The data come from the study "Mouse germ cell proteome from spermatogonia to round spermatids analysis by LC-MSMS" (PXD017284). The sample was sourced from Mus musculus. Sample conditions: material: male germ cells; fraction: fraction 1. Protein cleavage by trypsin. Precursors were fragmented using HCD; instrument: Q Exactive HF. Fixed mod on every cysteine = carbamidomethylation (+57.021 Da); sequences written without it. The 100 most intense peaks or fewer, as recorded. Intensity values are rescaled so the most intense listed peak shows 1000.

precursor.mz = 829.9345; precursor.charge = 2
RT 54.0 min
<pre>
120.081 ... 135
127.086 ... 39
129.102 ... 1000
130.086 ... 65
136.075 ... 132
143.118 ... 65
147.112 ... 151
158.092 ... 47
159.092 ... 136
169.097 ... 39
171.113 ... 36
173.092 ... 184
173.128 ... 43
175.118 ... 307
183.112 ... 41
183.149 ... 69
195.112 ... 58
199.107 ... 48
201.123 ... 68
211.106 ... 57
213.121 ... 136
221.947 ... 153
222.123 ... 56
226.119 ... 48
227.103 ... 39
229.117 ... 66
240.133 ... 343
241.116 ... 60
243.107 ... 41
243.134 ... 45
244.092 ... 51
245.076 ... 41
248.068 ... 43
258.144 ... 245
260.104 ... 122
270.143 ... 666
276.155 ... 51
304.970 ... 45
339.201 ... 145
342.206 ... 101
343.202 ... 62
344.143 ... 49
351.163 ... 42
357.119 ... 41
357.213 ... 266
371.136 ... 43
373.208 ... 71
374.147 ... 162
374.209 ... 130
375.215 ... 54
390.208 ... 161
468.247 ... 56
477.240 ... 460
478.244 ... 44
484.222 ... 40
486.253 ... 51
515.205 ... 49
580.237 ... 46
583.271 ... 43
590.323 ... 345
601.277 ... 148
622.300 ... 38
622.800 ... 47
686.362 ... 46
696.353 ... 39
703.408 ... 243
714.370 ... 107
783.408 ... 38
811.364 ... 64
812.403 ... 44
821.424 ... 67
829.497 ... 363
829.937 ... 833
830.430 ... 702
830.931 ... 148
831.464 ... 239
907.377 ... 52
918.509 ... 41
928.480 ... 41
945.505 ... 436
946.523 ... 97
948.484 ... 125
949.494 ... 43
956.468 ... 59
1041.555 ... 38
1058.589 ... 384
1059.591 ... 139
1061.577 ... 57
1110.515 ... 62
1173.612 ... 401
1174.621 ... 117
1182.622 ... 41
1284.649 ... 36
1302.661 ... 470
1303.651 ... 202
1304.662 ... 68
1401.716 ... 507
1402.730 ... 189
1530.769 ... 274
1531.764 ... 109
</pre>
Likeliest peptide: KEVEDLNQLLSSQR (confidence 0.99)
Formula: C69H119N21O26
Monoisotopic mass: 1657.8635 Da
Precursor mass error: -5.5 ppm
Source protein: Centrosomal protein of 55 kDa (Cep55, Q8BT07)
Position in protein: 273-286
Protein's organism: Mus musculus
Neutral mass: 1657.854 Da
Residues the ladder does not order: N7-Q8, S12-Q13
What each peak is: y1-NH3+ = 158.092; internal-LS-CO = 173.128; y1+ = 175.118; internal-LS-H2O = 183.112; internal-LS = 201.123; internal-EV-H2O = 211.106; internal-EV = 229.117; b2-H2O+ = 240.133; b2-NH3+ = 241.116; internal-NQ = 243.107; internal-ED = 245.076; b2+ = 258.144; b3-H2O+ = 339.201; internal-VED = 344.143; b3+ = 357.213; y3+ = 390.208; b4-H2O+ = 468.247; y4+ = 477.240; y4+ iso1 = 478.244; b4+ = 486.253; b5-H2O+ = 583.271; y5+ = 590.323; b5+ = 601.277; b6-H2O+ = 696.353; y6+ = 703.408; b6+ = 714.370; parent-NH3++ = 821.424; parent++ = 829.937; y8-NH3+ = 928.480; y8+ = 945.505; b8+ = 956.468; y9-NH3+ = 1041.555; y9+ = 1058.589; y9+ iso1 = 1059.591; y10+ = 1173.612; y10+ iso1 = 1174.621; b10+ = 1182.622; y11-H2O+ = 1284.649; y11+ = 1302.661; y12+ = 1401.716; y12+ iso1 = 1402.730; y13+ = 1530.769; y13+ iso1 = 1531.764